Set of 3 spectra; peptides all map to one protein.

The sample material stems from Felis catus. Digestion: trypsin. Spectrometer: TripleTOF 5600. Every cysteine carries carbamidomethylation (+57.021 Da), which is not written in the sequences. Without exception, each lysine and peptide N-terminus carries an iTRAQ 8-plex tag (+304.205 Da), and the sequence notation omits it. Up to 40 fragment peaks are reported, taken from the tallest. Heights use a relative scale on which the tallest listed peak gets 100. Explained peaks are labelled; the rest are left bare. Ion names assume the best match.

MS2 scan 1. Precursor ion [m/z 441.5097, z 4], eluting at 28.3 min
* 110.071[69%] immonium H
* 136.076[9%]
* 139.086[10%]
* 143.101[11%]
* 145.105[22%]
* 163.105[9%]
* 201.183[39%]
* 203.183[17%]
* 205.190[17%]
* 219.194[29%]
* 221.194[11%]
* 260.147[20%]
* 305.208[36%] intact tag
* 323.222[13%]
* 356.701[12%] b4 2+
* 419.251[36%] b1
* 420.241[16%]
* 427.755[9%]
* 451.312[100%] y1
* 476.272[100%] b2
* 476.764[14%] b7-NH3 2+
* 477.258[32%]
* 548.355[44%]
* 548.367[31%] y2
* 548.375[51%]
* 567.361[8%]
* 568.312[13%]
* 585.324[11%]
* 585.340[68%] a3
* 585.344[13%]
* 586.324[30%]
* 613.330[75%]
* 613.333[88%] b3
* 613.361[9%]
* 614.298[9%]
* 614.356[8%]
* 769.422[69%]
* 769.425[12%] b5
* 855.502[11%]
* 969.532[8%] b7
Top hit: NGHVGISFVPK (secure)

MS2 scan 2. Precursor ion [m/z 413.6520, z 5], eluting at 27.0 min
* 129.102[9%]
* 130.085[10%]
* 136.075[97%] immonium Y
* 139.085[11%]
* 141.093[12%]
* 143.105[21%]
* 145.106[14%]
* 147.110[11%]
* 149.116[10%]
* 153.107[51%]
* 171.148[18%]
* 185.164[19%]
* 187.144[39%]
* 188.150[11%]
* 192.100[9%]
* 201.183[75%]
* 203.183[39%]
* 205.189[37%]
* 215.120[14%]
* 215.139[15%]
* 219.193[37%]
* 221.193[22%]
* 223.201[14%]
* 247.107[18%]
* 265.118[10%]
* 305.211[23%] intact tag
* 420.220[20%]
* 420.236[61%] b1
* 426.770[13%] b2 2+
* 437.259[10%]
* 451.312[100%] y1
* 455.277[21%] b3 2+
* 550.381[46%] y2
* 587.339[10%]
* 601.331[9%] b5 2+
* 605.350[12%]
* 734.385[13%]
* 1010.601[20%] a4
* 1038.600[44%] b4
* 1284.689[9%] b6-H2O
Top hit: DKGEYTLVVK (secure)

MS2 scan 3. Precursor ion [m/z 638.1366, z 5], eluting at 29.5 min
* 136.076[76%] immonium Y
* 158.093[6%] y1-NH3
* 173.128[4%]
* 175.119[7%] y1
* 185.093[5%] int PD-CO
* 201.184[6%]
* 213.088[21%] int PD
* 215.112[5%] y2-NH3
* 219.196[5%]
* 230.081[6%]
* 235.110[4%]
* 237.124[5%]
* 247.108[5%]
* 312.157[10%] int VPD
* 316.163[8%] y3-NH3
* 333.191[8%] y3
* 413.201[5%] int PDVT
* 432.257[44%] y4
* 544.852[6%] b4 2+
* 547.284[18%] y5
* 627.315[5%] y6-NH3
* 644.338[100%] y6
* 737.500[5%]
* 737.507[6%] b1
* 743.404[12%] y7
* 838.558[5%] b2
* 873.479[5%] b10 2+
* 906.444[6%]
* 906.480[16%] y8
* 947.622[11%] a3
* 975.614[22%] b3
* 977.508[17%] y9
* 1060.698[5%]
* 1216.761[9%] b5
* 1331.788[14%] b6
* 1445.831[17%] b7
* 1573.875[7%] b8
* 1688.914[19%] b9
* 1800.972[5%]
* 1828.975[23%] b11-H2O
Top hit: KTHIQDNQDGTYTVAYVPDVTGR (secure)

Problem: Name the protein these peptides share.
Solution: Calponin-homology (CH) domain-containing protein (FLNA, A0ABI7VSR4).